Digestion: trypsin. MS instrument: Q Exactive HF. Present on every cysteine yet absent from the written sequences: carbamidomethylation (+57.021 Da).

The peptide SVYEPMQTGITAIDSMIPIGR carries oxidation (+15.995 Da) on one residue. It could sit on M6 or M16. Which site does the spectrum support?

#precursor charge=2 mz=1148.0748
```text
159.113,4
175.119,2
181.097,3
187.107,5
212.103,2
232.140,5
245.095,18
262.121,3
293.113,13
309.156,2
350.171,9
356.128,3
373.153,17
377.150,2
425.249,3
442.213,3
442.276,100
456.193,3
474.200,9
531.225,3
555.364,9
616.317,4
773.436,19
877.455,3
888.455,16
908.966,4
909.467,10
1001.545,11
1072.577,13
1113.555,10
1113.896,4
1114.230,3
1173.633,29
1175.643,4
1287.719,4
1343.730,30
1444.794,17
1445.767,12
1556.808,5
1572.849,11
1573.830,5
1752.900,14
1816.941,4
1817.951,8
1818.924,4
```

When tested against y7+ at 773.436, y11+ at 1173.633 and y13+ at 1343.730, the placement at M6 holds and the placement at M16 does not. The peptide is SVYEPM(ox)QTGITAIDSMIPIGR; the site is M6.

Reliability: 99%
Fragment ions: 159.113: a2+ | 175.119: y1+ | 187.107: b2+ | 232.140: y2+ | 245.095: int PM(ox) | 293.113: int YE | 350.171: b3+ | 373.153: int PM(ox)Q | 377.150: int M(ox)QT | 425.249: y4-NH3+ | 442.276: y4+ | 474.200: int PM(ox)QT | 531.225: int PM(ox)QTG | 555.364: y5+ | 773.436: y7+ | 888.455: y8+ | 908.966: y17++ | 1001.545: y9+ | 1072.577: y10+ | 1173.633: y11+ | 1343.730: y13+ | 1444.794: y14+ | 1572.849: y15+ | 1816.941: y17+ | 1817.951: y17+ isotope